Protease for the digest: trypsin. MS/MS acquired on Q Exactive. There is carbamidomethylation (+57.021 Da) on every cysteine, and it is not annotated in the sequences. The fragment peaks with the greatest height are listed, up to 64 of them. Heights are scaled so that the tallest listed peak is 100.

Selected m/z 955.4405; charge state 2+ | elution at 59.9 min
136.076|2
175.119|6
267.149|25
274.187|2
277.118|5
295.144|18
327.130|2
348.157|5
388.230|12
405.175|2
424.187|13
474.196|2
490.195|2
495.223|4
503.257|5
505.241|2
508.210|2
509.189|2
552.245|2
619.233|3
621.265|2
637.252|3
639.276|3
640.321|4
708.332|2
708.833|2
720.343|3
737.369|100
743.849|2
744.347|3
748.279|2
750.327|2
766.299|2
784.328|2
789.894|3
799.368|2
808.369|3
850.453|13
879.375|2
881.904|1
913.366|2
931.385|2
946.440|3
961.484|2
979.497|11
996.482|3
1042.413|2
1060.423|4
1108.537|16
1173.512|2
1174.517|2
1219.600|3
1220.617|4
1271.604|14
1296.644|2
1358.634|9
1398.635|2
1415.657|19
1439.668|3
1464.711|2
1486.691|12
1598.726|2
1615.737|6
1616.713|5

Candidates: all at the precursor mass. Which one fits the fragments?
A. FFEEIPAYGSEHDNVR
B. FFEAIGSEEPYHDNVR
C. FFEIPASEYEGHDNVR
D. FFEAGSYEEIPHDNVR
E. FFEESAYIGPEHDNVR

D. Matched ions (b and y): 12 for A, 15 for B, 13 for C, 26 for D and 12 for E.

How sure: secure
Interpreted peaks:
136.076: Imm-Y
175.119: y1
267.149: a2
274.187: y2
277.118: FE internal
295.144: b2
348.157: FEA internal
388.230: y3
405.175: FEAG internal
424.187: b3
495.223: b4
503.257: y4
509.189: SYEE internal
552.245: b5
621.265: b6-H2O
639.276: b6
640.321: y5
708.332: y12(2+)
708.833: y12(2+)+i
720.343: y6-NH3
737.369: y6
743.849: y13(2+)
744.347: y13(2+)+i
784.328: b7-H2O
799.368: y14-H2O(2+)
808.369: y14(2+)
850.453: y7
881.904: y15(2+)
913.366: b8-H2O
931.385: b8
946.440: precursor-H2O(2+)
961.484: y8-H2O
979.497: y8
1042.413: b9-H2O
1060.423: b9
1108.537: y9
1173.512: b10
1174.517: b10+i
1271.604: y10
1358.634: y11
1398.635: y12-NH3
1415.657: y12
1486.691: y13
1615.737: y14